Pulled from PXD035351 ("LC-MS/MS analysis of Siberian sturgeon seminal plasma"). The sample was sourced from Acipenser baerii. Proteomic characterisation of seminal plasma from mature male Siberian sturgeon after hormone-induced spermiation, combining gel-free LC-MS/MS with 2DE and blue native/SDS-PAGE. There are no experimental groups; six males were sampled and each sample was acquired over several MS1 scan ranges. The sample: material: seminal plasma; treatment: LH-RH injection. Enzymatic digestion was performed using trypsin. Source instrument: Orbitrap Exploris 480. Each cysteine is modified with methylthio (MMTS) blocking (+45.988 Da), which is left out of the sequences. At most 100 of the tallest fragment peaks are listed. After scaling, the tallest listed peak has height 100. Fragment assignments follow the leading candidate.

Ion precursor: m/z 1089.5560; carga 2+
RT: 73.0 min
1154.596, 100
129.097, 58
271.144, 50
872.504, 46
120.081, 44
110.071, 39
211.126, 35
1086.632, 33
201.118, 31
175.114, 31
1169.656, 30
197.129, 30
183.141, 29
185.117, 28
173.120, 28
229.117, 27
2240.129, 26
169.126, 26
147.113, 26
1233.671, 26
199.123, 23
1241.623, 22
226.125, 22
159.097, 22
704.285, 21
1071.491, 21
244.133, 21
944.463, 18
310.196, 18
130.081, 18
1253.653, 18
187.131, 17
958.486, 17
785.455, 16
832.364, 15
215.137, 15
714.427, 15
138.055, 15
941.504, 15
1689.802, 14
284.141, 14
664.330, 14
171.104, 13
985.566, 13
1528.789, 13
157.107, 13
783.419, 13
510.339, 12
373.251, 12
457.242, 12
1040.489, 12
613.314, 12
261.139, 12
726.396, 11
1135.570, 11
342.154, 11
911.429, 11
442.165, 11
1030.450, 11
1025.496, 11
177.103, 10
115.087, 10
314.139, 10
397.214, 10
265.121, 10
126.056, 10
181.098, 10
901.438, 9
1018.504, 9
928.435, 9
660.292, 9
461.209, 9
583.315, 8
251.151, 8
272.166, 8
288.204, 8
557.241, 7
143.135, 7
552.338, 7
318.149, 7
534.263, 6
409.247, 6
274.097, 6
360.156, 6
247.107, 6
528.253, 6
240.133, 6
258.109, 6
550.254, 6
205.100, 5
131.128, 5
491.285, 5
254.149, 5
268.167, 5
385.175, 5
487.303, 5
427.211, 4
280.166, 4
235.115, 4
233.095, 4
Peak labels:
y1 +K 147.113
y4 +HLL 510.339
y6 +GF 714.427
y7 +A 785.455
y8 +S 872.504
y9 +I 985.566
y10 +T 1086.632
y11 +M[Oxidation] 1233.671
b2 +[Delta:H(2)C(2)]-TT 229.117
b3 +M 360.156
b4 +T 461.209
b6 +NE 704.285
b7 +Q 832.364
b3-H2O 342.154
b5-H2O 557.241
imm(H) 110.071
imm(F) 120.081
Peptide candidates: {"[Delta:H(2)C(2)]-TTMTNEQLM[Oxidation]TISAGFHLLK": 0.90}
Theoretical neutral mass: 2177.0861 Da
Matched intensity: 23%
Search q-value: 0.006
Protein: Serum albumin 2 (EOD39_11471, A0A662YVA5)
Location: 601-619
Neutral mass: 2177.097 Da
Stretches of unproven order: T1-T2, N5-E6, G14-F15, H16-L18